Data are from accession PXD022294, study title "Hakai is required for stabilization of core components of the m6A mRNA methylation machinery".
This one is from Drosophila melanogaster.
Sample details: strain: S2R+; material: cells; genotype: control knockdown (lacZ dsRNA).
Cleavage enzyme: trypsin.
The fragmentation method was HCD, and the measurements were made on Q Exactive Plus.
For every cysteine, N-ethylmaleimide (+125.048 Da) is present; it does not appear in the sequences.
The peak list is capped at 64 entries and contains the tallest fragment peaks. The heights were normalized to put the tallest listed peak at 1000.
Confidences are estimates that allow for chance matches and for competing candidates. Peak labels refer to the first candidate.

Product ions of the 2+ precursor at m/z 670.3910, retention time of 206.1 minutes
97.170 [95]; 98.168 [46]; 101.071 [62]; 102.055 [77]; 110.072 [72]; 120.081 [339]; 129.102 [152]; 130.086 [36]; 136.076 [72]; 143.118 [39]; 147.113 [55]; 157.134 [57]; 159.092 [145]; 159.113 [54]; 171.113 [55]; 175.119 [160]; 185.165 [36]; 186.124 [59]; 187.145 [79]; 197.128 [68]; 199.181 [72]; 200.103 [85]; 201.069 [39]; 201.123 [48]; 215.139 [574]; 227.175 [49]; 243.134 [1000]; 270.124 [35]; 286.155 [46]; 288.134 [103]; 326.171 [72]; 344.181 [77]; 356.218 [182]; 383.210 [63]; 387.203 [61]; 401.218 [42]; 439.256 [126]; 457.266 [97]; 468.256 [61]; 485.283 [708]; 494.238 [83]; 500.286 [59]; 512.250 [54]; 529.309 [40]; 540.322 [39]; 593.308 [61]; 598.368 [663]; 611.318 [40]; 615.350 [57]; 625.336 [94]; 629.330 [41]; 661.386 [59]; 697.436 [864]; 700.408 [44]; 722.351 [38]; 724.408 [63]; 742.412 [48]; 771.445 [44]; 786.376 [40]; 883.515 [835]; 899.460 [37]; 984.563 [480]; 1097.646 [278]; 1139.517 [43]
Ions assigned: 243.134 (b2), 697.436 (y6), 883.515 (y7), 485.283 (y4), 598.368 (y5), 215.139 (a2), 984.563 (y8), 1097.646 (y9), 356.218 (b3), 175.119 (y1), 159.092 (W immonium), 439.256 (b4-H2O), 288.134 (TW internal), 457.266 (b4), 625.336 (b5-H2O), 102.055 (E immonium), 344.181 (ELT internal), 326.171 (ELT-H2O internal), 383.210 (LTW-H2O internal), 724.408 (b6-H2O), 387.203 (TWV internal), 468.256 (y4-NH3), 661.386 (parent-H2O++), 500.286 (LTWV internal), 742.412 (b6), 286.155 (WV internal), 401.218 (LTW internal), 540.322 (y9-H2O++), 270.124 (TW-H2O internal)
Best match: LELTWVLPNVR
Match confidence: 99%
Modifications: none
Formula: C63H102N16O16
Monoisotopic mass: 1338.7660 Da
Precursor error: +1.1 ppm
Matched intensity: 76%
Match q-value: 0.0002
Order not shown by the fragments: L1-E2, P8-V10